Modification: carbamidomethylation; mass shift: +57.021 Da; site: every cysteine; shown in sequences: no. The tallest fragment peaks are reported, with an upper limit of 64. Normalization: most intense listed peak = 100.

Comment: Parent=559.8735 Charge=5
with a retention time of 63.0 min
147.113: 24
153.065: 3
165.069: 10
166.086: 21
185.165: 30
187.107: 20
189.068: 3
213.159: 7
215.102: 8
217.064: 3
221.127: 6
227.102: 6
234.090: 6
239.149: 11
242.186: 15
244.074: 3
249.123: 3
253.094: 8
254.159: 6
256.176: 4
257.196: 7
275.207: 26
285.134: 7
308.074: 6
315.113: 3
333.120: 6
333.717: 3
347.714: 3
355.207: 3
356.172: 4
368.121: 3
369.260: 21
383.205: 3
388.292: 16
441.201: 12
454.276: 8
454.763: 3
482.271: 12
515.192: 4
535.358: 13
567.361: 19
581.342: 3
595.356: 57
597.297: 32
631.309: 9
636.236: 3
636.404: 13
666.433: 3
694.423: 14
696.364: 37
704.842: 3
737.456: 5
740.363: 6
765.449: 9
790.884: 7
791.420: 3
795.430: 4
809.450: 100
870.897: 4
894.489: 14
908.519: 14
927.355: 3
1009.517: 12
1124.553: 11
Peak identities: 147.113 -> y1, 185.165 -> a2, 187.107 -> int(VD-CO), 213.159 -> b2, 215.102 -> int(VD), 221.127 -> int(TF-CO), 227.102 -> int(PE), 242.186 -> int(LK), 249.123 -> int(TF), 253.094 -> int(HD), 254.159 -> int(RP), 256.176 -> int(VR), 257.196 -> y2-H2O, 275.207 -> y2, 285.134 -> int(FH), 308.074 -> int(M[Oxidation]C), 315.113 -> int(CTA-H2O), 333.120 -> int(CTA), 347.714 -> b6²⁺, 356.172 -> int(AFH), 368.121 -> int(HDN[Deamidated]), 369.260 -> b3, 383.205 -> int(RPE), 388.292 -> y3, 454.763 -> b8²⁺, 482.271 -> int(VRPE), 515.192 -> int(FHDN[Deamidated]), 535.358 -> y4, 567.361 -> a5, 595.356 -> b5, 631.309 -> y10²⁺, 636.404 -> y5, 666.433 -> a6, 694.423 -> b6, 704.842 -> y11²⁺, 740.363 -> y12²⁺, 765.449 -> y6, 790.884 -> y13²⁺, 809.450 -> b7, 870.897 -> y14²⁺, 894.489 -> y7, 908.519 -> b8, 1009.517 -> y8, 1124.553 -> y9
Peptide candidates:
#1 LVRPEVDVM[Oxidation]CTAFHDN[Deamidated]EETFLKK: 99%
Chemical formula: C122H191N31O40S2
Theoretical neutral mass: 2794.3306 Da
Explained intensity: 77%
Species: Homo sapiens
Measured neutral mass: 2794.331 Da
Residues whose order the peaks leave open: L1-V2, P4-E5

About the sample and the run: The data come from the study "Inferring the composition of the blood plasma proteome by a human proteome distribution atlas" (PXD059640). The biological material was derived from Homo sapiens. The proteins had been digested by trypsin. Acquired on Q Exactive with HCD.